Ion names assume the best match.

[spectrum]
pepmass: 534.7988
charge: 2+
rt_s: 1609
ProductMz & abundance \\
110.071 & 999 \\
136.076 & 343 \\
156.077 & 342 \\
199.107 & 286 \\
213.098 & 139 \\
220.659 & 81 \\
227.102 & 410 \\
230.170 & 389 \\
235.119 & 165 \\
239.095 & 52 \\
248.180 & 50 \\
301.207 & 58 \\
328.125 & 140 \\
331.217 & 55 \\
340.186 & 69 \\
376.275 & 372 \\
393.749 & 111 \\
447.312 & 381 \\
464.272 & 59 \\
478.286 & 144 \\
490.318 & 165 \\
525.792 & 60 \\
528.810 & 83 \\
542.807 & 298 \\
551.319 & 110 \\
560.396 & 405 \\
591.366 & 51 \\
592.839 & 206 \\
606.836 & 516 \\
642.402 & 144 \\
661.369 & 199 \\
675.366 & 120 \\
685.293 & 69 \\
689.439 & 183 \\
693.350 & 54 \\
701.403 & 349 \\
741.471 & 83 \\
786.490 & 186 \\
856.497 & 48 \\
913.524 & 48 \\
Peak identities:
y1 +H: 156.077
y2 +G: 213.098
y3 +D: 328.125
b1 +(tmt)-A: 301.207
b4 +DIL: 642.402
b5 +V: 741.471
b6 +D: 856.497
b7 +G: 913.524
precursor-H2O 2+: 525.792
imm H: 110.071
tag ion: 230.170
Possible peptides: {"(tmt)-ADILVDGH": 0.98}
Mods: a TMT 6/10/11-plex tag on the N-terminus
Theoretical neutral mass: 1067.5814 Da
Precursor error: +1.5 ppm
Source protein: Alpha-1,4-glucan:maltose-1-phosphate maltosyltransferase (glgE, A0ABX6NFE2)
Residues: 36-43

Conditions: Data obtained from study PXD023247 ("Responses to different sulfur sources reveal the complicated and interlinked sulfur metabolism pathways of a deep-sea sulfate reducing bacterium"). Sample origin: Oceanidesulfovibrio marinus. Recorded for this sample: run type: fraction series; strain: CS1; material: cells. enzyme=trypsin. Spectra were recorded on Q Exactive Plus using HCD fragmentation.